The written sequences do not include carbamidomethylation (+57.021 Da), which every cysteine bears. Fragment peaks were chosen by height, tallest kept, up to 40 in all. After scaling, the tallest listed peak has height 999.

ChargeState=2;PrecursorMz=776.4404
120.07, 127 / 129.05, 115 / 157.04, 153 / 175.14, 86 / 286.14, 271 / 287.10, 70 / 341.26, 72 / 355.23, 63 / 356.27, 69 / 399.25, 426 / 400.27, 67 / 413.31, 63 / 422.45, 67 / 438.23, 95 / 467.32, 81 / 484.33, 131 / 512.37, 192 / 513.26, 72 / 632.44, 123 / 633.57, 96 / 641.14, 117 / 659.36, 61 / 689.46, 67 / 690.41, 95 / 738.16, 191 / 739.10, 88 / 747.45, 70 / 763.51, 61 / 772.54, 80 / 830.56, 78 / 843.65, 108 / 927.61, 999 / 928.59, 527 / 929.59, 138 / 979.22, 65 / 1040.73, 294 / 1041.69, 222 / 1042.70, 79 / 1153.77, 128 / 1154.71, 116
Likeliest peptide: GVELIIPGDVVVADR
Match confidence: confident
Modified residues: none
Formula: C69H118N18O22
Calculated monoisotopic mass: 1550.8668 Da
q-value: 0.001
Source protein: Phosphoglycerate kinase (PGKII, S8FB50)
Residues the ladder does not order: G1-V2, G8-D14
Identified fragments: 927.61 -> y9 | 928.59 -> y9 isotope | 399.25 -> b4 | 1040.73 -> y10 | 286.14 -> b3 | 1041.69 -> y10 isotope | 512.37 -> b5 | 157.04 -> b2 | 484.33 -> a5 | 1153.77 -> y11 | 1154.71 -> y11 isotope | 129.05 -> a2 | 175.14 -> y1 | 830.56 -> y8 | 513.26 -> b5 isotope | 400.27 -> b4 isotope

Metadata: Sample source (organism): Toxoplasma gondii. Enzyme used for proteolysis: trypsin. The experiment used Orbitrap Eclipse as its mass spectrometer. Low-resolution MS/MS; allow 0.5 m/z on fragment masses.